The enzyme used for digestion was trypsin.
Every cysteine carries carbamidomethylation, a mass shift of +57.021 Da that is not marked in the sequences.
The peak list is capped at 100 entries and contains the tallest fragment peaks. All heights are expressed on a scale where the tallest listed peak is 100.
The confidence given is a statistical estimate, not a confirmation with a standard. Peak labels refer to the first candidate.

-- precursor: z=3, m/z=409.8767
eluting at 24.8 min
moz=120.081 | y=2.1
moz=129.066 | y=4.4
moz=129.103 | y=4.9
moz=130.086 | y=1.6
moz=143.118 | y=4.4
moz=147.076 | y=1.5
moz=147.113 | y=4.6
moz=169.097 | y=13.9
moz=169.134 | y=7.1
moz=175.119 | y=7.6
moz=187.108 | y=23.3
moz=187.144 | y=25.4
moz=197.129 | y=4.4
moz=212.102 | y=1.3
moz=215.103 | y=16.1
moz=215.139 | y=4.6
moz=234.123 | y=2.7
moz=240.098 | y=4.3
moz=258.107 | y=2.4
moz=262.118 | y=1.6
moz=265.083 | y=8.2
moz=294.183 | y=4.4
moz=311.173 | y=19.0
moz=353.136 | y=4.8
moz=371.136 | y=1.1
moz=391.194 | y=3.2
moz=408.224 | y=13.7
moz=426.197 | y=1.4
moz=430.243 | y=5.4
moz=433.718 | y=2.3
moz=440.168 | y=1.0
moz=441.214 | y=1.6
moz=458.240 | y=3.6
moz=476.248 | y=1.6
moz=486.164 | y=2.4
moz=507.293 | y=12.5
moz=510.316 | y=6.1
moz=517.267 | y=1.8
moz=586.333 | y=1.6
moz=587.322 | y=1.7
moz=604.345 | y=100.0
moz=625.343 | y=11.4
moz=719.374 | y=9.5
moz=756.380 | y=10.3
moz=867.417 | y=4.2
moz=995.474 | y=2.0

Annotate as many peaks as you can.
175.119 -> y1 +R, 510.316 -> y4 +VVH, 625.343 -> y5 +D, 756.380 -> y6 +M, 215.139 -> b2 +TL, 867.417 -> y7-NH3, 433.718 -> y7-H2O++, 995.474 -> y8-H2O, 197.129 -> b2-H2O, 187.144 -> a2

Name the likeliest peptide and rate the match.
TLEQMDVVHR
How sure: 99%